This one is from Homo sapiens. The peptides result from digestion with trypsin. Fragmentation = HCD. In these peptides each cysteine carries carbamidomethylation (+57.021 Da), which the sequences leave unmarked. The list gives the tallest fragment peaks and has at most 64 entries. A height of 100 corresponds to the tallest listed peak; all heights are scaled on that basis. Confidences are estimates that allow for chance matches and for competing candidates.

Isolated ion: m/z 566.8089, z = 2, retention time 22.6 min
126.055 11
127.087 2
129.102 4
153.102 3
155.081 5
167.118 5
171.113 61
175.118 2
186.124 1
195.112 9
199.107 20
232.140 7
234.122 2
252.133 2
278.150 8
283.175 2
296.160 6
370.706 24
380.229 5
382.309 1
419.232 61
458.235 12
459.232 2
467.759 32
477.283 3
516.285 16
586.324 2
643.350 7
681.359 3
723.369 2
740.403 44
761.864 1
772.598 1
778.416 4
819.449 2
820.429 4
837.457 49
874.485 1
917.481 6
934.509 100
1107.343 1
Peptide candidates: {"TPPPPGKPEGR": "99%"}
Mods: none
Calculated mass: 1131.6037 Da
Precursor error: -0.4 ppm
Measured neutral mass: 1131.603 Da
Annotation: internal PG-CO (127.087) | internal PG (155.081) | internal PP-CO (167.118) | a(2) (171.113) | y(1) (175.118) | internal GK (186.124) | internal PP (195.112) | b(2) (199.107) | y(2) (232.140) | internal PPG (252.133) | b(3)-H2O (278.150) | internal PGK (283.175) | b(3) (296.160) | y(7)^2 (370.706) | internal PPGK (380.229) | y(8)^2 (419.232) | y(4) (458.235) | y(9)^2 (467.759) | internal PPPGK (477.283) | y(10)^2 (516.285) | y(5) (586.324) | y(6) (643.350) | y(7) (740.403) | y(8)-H2O (819.449) | y(8)-NH3 (820.429) | y(8) (837.457) | y(9)-NH3 (917.481) | y(9) (934.509)